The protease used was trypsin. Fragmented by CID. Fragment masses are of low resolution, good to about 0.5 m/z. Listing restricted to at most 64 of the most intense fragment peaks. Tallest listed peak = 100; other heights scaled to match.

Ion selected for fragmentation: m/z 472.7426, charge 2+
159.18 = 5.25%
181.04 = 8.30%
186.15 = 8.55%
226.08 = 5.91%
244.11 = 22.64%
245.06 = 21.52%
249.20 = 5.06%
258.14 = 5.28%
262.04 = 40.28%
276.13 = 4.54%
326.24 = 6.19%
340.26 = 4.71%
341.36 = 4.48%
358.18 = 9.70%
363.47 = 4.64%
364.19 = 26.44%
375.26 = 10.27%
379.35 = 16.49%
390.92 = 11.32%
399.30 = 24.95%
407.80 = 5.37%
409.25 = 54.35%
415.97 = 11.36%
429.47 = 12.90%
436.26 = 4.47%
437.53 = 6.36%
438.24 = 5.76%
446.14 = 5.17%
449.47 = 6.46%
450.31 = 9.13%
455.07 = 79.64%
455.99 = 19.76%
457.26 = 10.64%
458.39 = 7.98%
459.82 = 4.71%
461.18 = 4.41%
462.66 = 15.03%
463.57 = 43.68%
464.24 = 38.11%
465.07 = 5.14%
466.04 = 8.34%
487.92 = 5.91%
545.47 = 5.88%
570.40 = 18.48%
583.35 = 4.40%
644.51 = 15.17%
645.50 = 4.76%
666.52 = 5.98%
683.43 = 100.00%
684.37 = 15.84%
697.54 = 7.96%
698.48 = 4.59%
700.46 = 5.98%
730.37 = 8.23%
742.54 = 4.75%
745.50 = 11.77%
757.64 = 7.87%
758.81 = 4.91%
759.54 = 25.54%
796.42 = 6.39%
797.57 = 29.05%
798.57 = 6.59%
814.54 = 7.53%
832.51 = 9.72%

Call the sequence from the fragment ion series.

The precursor at m/z 472.7426, charge 2+, has a neutral mass of 943.471 Da.

Stepping through the y ions from the C-terminus, beginning from water plus a proton (19.018):
y2 262.04: +243.02 = tentatively D + K/Q, or E + N, or G + W, or R + S, order unknown
y3 375.26: +113.22 = L/I
y5 644.51: +269.25 = tentatively L/I + R, order unknown
y6 759.54: +115.03 = D
What remains between the final y ion and the whole peptide (MH+)? 184.94 = tentatively A + N, or G + K/Q, order unknown

Stepping through the b ions from the N-terminus, beginning from a proton (1.007):
b2 186.15: +185.14 = tentatively A + N, or G + K/Q, order unknown
b4 457.26: +271.11 = tentatively D + R, order unknown
b5 570.40: +113.14 = L/I
b6 683.43: +113.03 = L/I
b7 797.57: +114.14 = N
Interval from the last b ion to the full peptide (MH+ less H2O): 128.90 = E

Given the precursor mass, the b ion at 457.26 and the y ion at 644.51 break bonds that are 156.28 apart: R

Together the steps give [185.14 Da]DRLLNE, with each open stretch written as its mass. Mass does not tell L from I, so L stands for either.

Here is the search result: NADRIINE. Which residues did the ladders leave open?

185.14 Da is NA, whose residues add up to 185.080.
Peptide mass: 943.472 Da (calculated).

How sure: 99%
Annotated peaks: 186.15 b_2, 244.11 y_2-H2O, 262.04 y_2, 358.18 y_3-NH3, 375.26 y_3, 399.30 b_7^2+, 415.97 y_7^2+, 457.26 b_4, 463.57 p-H2O^2+, 570.40 b_5, 644.51 y_5, 645.50 y_5 isotope, 666.52 b_6-NH3, 683.43 b_6, 684.37 b_6 isotope, 742.54 y_6-NH3, 759.54 y_6, 797.57 b_7, 798.57 b_7 isotope